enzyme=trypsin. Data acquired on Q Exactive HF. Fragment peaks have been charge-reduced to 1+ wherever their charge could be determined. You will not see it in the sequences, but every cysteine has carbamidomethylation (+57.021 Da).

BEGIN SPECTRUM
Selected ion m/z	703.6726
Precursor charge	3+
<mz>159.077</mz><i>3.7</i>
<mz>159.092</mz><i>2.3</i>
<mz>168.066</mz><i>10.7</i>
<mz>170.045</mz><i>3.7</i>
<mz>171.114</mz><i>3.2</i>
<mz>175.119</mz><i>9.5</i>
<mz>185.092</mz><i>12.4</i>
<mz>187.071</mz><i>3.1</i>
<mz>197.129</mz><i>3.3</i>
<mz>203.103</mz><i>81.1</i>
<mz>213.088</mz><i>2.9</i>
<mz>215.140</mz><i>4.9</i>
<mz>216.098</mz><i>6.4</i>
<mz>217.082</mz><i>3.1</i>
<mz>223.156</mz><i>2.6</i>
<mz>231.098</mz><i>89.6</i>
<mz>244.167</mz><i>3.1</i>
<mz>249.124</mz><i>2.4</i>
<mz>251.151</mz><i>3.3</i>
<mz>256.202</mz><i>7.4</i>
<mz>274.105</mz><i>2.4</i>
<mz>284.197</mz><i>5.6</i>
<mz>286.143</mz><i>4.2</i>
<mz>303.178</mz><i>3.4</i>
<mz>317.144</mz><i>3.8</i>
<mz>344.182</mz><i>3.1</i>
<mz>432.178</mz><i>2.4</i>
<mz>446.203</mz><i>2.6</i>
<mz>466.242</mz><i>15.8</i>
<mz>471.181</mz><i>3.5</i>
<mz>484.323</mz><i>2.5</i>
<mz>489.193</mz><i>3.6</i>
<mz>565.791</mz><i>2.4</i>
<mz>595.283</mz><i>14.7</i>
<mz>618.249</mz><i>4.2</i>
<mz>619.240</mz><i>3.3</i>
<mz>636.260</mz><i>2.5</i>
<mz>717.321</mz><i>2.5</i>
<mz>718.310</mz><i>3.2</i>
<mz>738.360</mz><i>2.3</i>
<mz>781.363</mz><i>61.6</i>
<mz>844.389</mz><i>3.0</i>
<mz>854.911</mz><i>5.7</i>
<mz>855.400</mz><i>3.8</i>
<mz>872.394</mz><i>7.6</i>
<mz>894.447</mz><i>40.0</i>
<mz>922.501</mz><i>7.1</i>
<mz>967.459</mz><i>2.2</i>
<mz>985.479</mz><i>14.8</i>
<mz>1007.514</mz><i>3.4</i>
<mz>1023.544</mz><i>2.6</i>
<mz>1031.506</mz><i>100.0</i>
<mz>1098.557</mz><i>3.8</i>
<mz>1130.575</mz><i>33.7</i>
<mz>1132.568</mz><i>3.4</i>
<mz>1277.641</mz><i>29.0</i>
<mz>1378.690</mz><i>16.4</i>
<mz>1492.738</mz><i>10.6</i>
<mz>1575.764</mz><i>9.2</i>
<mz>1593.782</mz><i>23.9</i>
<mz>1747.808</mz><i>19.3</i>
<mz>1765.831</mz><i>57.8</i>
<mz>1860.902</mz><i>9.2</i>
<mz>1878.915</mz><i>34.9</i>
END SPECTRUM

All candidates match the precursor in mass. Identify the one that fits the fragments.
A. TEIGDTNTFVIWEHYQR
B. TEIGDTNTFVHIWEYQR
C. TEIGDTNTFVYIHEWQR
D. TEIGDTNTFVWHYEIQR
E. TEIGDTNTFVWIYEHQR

B, i.e. TEIGDTNTFVHIWEYQR.

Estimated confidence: firm
Ions assigned: 159.09 Imm-W, 171.11 internal-IG, 175.12 y1+, 203.10 a2+, 213.09 b2-H2O+, 216.10 internal-TN, 217.08 internal-DT, 223.16 internal-HI-CO, 231.10 b2+, 249.12 internal-TF, 251.15 internal-HI, 274.11 internal-GDT, 303.18 y2+, 317.14 internal-TNT, 344.18 b3+, 466.24 y3+, 565.79 y8++, 595.28 y4+, 738.36 y11-NH3++, 781.36 y5+, 854.91 y13++, 894.45 y6+, 1031.51 y7+, 1130.58 y8+, 1277.64 y9+, 1378.69 y10+, 1492.74 y11+, 1575.76 y12-H2O+, 1593.78 y12+, 1747.81 y14-H2O+, 1765.83 y14+, 1860.90 y15-H2O+, 1878.92 y15+